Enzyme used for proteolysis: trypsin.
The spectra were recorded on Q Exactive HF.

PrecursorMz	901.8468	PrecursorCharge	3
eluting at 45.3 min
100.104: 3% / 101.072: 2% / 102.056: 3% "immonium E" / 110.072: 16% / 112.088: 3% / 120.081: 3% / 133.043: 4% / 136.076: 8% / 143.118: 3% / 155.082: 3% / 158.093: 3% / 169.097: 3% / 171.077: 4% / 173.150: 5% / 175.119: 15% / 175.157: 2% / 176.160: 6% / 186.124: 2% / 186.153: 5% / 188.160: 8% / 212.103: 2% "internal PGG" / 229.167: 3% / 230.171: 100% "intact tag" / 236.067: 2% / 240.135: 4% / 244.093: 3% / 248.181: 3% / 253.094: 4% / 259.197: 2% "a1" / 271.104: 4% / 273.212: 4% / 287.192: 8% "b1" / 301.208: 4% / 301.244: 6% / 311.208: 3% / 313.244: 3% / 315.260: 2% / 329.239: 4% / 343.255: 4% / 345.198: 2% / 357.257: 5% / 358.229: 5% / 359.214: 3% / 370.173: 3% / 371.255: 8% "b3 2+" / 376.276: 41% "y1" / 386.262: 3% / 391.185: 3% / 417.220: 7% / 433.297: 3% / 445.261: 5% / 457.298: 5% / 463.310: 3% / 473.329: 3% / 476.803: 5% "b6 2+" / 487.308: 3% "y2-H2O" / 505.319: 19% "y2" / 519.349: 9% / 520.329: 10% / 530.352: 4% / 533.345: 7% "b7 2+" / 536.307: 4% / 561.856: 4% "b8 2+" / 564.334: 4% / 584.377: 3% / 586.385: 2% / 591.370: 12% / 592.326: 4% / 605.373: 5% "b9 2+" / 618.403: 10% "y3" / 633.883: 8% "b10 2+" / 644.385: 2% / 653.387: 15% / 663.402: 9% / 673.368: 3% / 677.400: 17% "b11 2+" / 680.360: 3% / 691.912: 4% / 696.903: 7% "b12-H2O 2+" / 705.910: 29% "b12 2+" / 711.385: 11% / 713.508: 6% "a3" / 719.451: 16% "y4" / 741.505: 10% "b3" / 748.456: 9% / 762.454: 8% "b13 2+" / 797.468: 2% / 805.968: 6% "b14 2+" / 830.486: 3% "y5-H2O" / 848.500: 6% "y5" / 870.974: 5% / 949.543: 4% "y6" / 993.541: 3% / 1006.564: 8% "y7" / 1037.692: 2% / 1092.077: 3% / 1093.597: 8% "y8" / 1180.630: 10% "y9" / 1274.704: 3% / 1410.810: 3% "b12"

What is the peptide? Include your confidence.
[TMT6plex]-GPK[TMT6plex]PGGLGSGSGISSGTETLEK[TMT6plex]
Est. probability: 99%
Alternative assignments: n/a

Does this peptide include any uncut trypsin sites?
No, none.

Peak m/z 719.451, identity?
m/z 719.451 is y4: the last 4 residues (TLEK), charge 1+.

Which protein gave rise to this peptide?
OTU domain-containing protein 7B (Otud7b, B2RUR8), residues 529 to 550.